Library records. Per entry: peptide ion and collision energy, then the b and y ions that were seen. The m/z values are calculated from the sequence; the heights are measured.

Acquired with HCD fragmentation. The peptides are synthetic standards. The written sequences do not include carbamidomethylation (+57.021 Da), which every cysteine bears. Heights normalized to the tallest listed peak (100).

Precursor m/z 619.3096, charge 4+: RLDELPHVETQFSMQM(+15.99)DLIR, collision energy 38
[175.1190, 35.0] = y1
[288.2030, 16.0] = y2
[362.7030, 3.0] = b6++
[385.2194, 16.0] = b3
[401.2871, 30.0] = y3
[431.2325, 100.0] = b7++
[480.7667, 28.0] = b8++
[514.2620, 27.0] = b4
[516.3140, 32.0] = y4
[545.2880, 52.0] = b9++
[595.8118, 35.0] = b10++
[627.3461, 62.0] = b5
[659.8411, 29.0] = b11++
[663.3494, 22.0] = y5
[724.3988, 16.0] = b6
[733.3754, 10.0] = b12++
[776.8914, 2.0] = b13++
[791.4080, 17.0] = y6
[861.4577, 25.0] = b7
[922.4485, 7.0] = y7
[960.5261, 12.0] = b8
[1009.4805, 4.0] = y8
[1089.5687, 6.0] = b9

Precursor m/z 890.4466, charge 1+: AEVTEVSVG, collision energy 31
[175.1077, 7.0] = y2
[201.0870, 72.1] = b2
[262.1397, 5.8] = y3
[300.1554, 74.4] = b3
[361.2082, 4.7] = y4
[401.2031, 67.4] = b4
[530.2457, 100.0] = b5
[629.3141, 29.1] = b6
[716.3461, 19.8] = b7

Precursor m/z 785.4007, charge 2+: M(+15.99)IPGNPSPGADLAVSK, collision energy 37
[147.1128, 10.0] = y1
[234.1448, 39.0] = y2
[261.1267, 17.0] = b2
[333.2133, 13.0] = y3
[358.1795, 6.0] = b3
[404.2504, 20.0] = y4
[415.2010, 2.0] = b4
[429.2400, 21.0] = y9++
[517.3344, 24.0] = y5
[521.2824, 7.0] = y11++
[529.2439, 2.0] = b5
[632.3614, 11.0] = y6
[655.3409, 6.0] = y14++
[703.3985, 6.0] = y7
[760.4199, 12.0] = y8
[857.4727, 100.0] = y9
[944.5048, 16.0] = y10
[1041.5575, 64.0] = y11
[1155.6005, 4.0] = y12
[1212.6219, 8.0] = y13
[1309.6747, 19.0] = y14

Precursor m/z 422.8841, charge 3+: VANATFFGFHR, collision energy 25
[171.1128, 55.0] = b2
[175.1190, 17.0] = y1
[258.6375, 4.0] = y4++
[285.1557, 8.0] = b3
[312.1779, 18.0] = y2
[332.1717, 19.0] = y5++
[356.1928, 3.0] = b4
[405.7059, 22.0] = y6++
[456.2298, 31.0] = y7++
[457.2405, 4.0] = b5
[459.2463, 15.0] = y3
[491.7483, 36.0] = y8++
[516.2678, 96.0] = y4
[548.7698, 55.0] = y9++
[584.2883, 67.0] = y10++
[604.3090, 1.0] = b6
[663.3362, 100.0] = y5
[810.4045, 87.0] = y6
[911.4523, 61.0] = y7
[982.4894, 15.0] = y8

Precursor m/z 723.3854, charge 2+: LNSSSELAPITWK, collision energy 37
[147.1128, 18.0] = y1
[228.1343, 47.0] = b2
[315.1663, 13.0] = b3
[333.1921, 33.0] = y2
[434.2398, 57.0] = y3
[547.3239, 4.0] = y4
[618.2729, 2.0] = b6
[644.3766, 100.0] = y5
[715.4138, 33.0] = y6
[828.4978, 17.0] = y7
[957.5404, 8.0] = y8
[1044.5724, 14.0] = y9
[1113.5786, 1.0] = b11
[1131.6045, 6.0] = y10
[1218.6365, 8.0] = y11
[1332.6794, 2.0] = y12

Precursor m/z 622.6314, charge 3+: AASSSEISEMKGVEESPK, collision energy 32
[143.0815, 61.0] = b2
[147.1128, 9.0] = y1
[230.1135, 10.0] = b3
[244.1656, 36.0] = y2
[331.1976, 16.0] = y3
[437.2375, 2.0] = y8++
[460.2402, 9.0] = y4
[502.7577, 7.0] = y9++
[589.2828, 11.0] = y5
[610.7950, 29.0] = y11++
[667.3370, 31.0] = y12++
[688.3512, 4.0] = y6
[731.8583, 22.0] = y13++
[745.3727, 40.0] = y7
[775.3743, 45.0] = y14++
[818.8904, 36.0] = y15++
[862.4064, 100.0] = y16++
[873.4677, 17.0] = y8
[897.9249, 14.0] = y17++
[1004.5081, 14.0] = y9
[1133.5507, 8.0] = y10
[1220.5828, 28.0] = y11
[1333.6667, 5.0] = y12
[1462.7094, 1.0] = y13

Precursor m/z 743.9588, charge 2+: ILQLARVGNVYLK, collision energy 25
[147.1128, 77.0] = y1
[227.1754, 20.0] = b2
[260.1969, 74.0] = y2
[355.2340, 34.0] = b3
[423.2602, 48.0] = y3
[483.2982, 25.0] = b9++
[522.3286, 11.0] = y4
[532.8324, 80.0] = b10++
[539.3552, 5.0] = b5
[566.8455, 8.0] = y10++
[614.3641, 37.0] = b11++
[630.8748, 70.0] = y11++
[636.3715, 7.0] = y5
[670.9061, 16.0] = b12++
[687.4168, 40.0] = y12++
[693.3930, 18.0] = y6
[695.4563, 18.0] = b6
[792.4614, 14.0] = y7
[794.5247, 13.0] = b7
[851.5461, 6.0] = b8
[948.5625, 12.0] = y8
[965.5891, 24.0] = b9
[1019.5997, 26.0] = y9
[1064.6575, 100.0] = b10
[1132.6837, 23.0] = y10
[1227.7208, 96.0] = b11
[1260.7423, 24.0] = y11
[1340.8049, 83.0] = b12

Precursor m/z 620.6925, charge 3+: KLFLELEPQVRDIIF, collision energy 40
[166.0863, 100.0] = y1
[242.1863, 9.0] = b2
[279.1703, 10.0] = y2
[389.2547, 10.0] = b3
[485.7840, 3.0] = b8++
[494.2847, 3.0] = y8++
[502.3388, 12.0] = b4
[631.3813, 20.0] = b5
[663.3824, 6.0] = y5
[677.3981, 2.0] = b11++
[734.9116, 39.0] = b12++
[744.4655, 15.0] = b6
[762.4509, 10.0] = y6
[791.4536, 10.0] = b13++
[873.5081, 13.0] = b7
[890.5094, 5.0] = y7
[987.5622, 24.0] = y8

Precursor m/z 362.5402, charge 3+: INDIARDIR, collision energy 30
[175.1190, 37.0] = y1
[228.1343, 3.0] = b2
[280.1692, 1.0] = y4++
[288.2030, 100.0] = y2
[315.6877, 4.0] = y5++
[343.1612, 4.0] = b3
[372.2298, 26.0] = y6++
[403.2299, 4.0] = y3
[429.7432, 12.0] = y7++
[456.2509, 14.0] = b8++
[486.7647, 46.0] = y8++
[630.3682, 1.0] = y5

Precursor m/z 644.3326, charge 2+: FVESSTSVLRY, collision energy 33
[182.0812, 1.0] = y1
[247.1441, 37.0] = b2
[338.1823, 7.0] = y2
[376.1867, 8.0] = b3
[451.2664, 8.0] = y3
[463.2187, 1.0] = b4
[550.3348, 7.0] = y4
[637.3668, 18.0] = y5
[738.4145, 21.0] = y6
[825.4465, 27.0] = y7
[912.4785, 63.0] = y8
[1041.5211, 100.0] = y9
[1140.5895, 6.0] = y10

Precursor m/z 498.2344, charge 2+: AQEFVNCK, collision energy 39
[147.1128, 21.0] = y1
[200.1030, 70.0] = b2
[307.1435, 100.0] = y2
[329.1456, 14.0] = b3
[421.1864, 86.0] = y3
[520.2548, 31.0] = y4
[667.3232, 20.0] = y5
[796.3658, 13.0] = y6

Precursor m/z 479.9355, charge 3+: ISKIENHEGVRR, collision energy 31
[175.1190, 11.0] = y1
[201.1234, 6.0] = b2
[244.1586, 4.0] = y4++
[329.2183, 4.0] = b3
[377.2094, 3.0] = y6++
[434.2308, 12.0] = y7++
[476.2484, 2.0] = b8++
[487.3099, 4.0] = y4
[498.7521, 33.0] = y8++
[555.2941, 74.0] = y9++
[616.3525, 1.0] = y5
[619.3416, 46.0] = y10++
[632.3439, 2.0] = b11++
[662.8577, 100.0] = y11++

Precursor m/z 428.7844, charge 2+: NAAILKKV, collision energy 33
[118.0863, 11.0] = y1
[186.0873, 100.0] = b2
[246.1812, 70.0] = y2
[257.1244, 58.0] = b3
[300.7258, 11.0] = y5++
[336.2444, 15.0] = y6++
[370.2085, 15.0] = b4
[371.7629, 18.0] = y7++
[374.2762, 58.0] = y3
[483.2926, 2.0] = b5
[487.3603, 49.0] = y4
[600.4443, 45.0] = y5
[671.4814, 64.0] = y6
[739.4825, 2.0] = b7
[742.5186, 13.0] = y7

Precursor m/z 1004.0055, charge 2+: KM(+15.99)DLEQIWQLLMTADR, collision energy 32
[175.1190, 41.4] = y1
[276.1376, 9.2] = b2
[361.1830, 11.5] = y3
[391.1646, 8.0] = b3
[462.2307, 24.1] = y4
[504.2487, 4.6] = b4
[593.2712, 28.7] = y5
[633.2913, 11.5] = b5
[706.3552, 28.7] = y6
[761.3498, 10.3] = b6
[819.4393, 32.2] = y7
[874.4339, 10.3] = b7
[947.4979, 28.7] = y8
[1133.5771, 100.0] = y9
[1246.6613, 37.9] = y10
[1374.7198, 31.0] = y11
[1503.7625, 24.1] = y12
[1616.8464, 11.5] = y13
[1731.8734, 19.5] = y14